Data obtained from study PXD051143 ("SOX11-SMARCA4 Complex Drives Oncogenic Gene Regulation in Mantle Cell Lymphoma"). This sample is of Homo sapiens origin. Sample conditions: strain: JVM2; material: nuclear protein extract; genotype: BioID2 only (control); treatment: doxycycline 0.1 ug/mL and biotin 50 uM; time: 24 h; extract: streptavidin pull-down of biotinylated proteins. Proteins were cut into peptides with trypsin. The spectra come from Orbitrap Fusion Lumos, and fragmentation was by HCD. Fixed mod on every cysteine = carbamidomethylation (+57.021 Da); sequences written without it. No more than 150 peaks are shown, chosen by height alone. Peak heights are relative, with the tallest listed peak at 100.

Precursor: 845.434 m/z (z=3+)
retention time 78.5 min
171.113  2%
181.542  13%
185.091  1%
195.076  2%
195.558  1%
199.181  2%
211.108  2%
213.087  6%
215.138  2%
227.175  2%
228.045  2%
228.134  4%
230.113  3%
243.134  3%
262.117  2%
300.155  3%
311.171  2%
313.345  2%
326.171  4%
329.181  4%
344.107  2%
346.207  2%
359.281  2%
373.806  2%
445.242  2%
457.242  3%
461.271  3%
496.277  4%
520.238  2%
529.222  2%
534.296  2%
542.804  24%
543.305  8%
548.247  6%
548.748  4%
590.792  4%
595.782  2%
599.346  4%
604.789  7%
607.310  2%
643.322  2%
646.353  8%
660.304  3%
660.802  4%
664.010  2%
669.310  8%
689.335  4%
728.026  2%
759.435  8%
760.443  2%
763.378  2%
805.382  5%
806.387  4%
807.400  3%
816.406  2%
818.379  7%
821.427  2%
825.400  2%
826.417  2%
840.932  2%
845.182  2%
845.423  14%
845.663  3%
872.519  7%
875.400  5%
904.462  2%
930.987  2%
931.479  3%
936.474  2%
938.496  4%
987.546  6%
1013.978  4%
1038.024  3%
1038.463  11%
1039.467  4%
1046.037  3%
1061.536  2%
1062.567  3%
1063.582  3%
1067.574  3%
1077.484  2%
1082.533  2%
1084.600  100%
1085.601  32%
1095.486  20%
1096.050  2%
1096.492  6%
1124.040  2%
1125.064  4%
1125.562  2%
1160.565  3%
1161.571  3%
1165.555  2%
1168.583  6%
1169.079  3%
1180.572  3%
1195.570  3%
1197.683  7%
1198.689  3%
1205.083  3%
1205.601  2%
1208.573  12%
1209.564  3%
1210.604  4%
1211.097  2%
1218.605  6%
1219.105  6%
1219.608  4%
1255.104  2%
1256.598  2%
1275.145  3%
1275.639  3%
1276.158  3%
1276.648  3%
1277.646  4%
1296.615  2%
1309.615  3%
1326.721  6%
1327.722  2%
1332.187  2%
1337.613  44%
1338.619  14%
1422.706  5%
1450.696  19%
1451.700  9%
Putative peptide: ERQQFEGYGLEIPDILNASNLK [99%]
Modified residues: none; Explained intensity: 67%; Backbone bonds with an ion: 13 of 21; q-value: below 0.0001; Organism: Homo sapiens; Precursor neutral mass: 2533.280 Da
What each peak is:
171.113  internal GL
185.091  internal PD-CO
199.181  internal IL-CO
213.087  internal PD
215.138  internal LE-CO
227.175  internal IL
228.134  internal LN
243.134  internal LE
300.155  internal GLE
326.171  internal IPD
461.271  y4
542.804  y10(2+)
543.305  y10(2+) 13C
548.247  b9(2+)
548.748  b9(2+) 13C
595.782  b10-H2O(2+)
599.346  y11(2+)
604.789  b10(2+)
646.353  y6
660.304  b11-H2O(2+)
660.802  b11-NH3(2+)
669.310  b11(2+)
689.335  b5
759.435  y7
760.443  y7 13C
818.379  b6
872.519  y8
875.400  b7
987.546  y9
1038.463  b8
1039.467  b8 13C
1067.574  y10-NH3
1077.484  b9-H2O
1084.600  y10
1085.601  y10 13C
1095.486  b9
1096.492  b9 13C
1180.572  a10
1197.683  y11
1198.689  y11 13C
1208.573  b10
1309.615  a11
1326.721  y12
1327.722  y12 13C
1337.613  b11
1338.619  b11 13C
1422.706  a12
1450.696  b12
1451.700  b12 13C